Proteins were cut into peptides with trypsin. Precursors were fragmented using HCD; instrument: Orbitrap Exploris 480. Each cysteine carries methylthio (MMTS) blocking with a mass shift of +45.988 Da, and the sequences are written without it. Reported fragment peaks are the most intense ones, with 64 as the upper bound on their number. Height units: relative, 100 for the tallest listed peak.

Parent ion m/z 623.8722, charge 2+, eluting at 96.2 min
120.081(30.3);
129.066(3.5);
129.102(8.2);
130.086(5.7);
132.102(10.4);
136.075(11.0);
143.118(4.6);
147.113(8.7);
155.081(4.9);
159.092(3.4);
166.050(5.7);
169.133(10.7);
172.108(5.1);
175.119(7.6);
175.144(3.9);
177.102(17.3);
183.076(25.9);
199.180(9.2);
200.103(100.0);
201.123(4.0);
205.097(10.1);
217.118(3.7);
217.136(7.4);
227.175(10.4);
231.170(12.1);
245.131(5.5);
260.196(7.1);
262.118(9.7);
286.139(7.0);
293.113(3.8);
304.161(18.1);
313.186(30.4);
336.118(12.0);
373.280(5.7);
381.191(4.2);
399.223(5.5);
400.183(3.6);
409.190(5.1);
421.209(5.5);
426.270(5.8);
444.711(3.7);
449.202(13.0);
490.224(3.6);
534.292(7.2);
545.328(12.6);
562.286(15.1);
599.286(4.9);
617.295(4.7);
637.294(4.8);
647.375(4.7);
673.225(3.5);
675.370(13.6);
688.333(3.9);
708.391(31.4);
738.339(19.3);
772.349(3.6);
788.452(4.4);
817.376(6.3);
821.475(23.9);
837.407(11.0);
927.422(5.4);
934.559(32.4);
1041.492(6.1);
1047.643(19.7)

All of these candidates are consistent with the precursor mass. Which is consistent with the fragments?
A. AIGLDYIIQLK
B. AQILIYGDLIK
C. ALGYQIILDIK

The peptide is AQILIYGDLIK (B).

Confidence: near certain
Ions assigned: y1 (147.113) | y2 (260.196) | y3 (373.280) | y5 (545.328) | y6 (708.391) | y7 (821.475) | y8 (934.559) | y9 (1047.643) | b2 (200.103) | b3 (313.186) | b4 (426.270) | y1-H2O (129.102) | y1-NH3 (130.086) | b2-NH3 (183.076) | a2 (172.108) | int(IL-CO) (199.180) | int(IL) (227.175) | int(GDL) (286.139) | int(YGD) (336.118) | int(GDLI) (399.223) | int(IYGD) (449.202) | imm(Y) (136.075)
Probably mixed in: GFGFVTFADER (2+, m/z 623.30): y1 (175.119) | b2 (205.097) | b3 (262.118) | y2 (304.161) | b4 (409.190) | y4 (490.224) | y5 (637.294) | y6 (738.339) | y7 (837.407) | y9 (1041.492)